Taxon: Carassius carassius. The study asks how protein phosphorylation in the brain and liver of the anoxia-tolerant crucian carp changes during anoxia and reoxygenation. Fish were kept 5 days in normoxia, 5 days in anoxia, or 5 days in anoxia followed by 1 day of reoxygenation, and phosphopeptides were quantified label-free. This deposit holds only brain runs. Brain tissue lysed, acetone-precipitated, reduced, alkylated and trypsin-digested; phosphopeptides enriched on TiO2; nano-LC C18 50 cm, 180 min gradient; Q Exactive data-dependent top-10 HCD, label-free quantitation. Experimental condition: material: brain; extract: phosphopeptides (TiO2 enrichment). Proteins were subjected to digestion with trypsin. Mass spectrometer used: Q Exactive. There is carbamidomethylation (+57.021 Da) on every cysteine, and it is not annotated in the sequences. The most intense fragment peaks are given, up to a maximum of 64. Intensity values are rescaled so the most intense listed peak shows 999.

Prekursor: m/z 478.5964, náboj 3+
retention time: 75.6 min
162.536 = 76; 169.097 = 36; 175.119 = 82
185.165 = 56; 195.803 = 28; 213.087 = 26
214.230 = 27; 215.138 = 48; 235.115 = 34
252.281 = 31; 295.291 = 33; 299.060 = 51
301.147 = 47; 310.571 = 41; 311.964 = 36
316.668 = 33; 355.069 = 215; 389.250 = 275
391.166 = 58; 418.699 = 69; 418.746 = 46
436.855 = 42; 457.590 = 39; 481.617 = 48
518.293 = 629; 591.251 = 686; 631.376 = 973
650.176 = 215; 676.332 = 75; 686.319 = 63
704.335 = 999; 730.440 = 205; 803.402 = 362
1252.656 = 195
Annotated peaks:
  175.119 y1
  389.250 y3
  518.293 y4
  631.376 y5
  730.440 y6
  704.335 b6
  803.402 b7
  686.319 b6-18
  215.138 int TI
Assignment: ENNFKAVLETIR - high
Chemical formula: C63H104N18O20; Bond coverage: 5 of 11; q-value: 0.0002; Protein: RNA helicase aquarius (aqr, A0A6P6R6D1); Position in protein: 664-675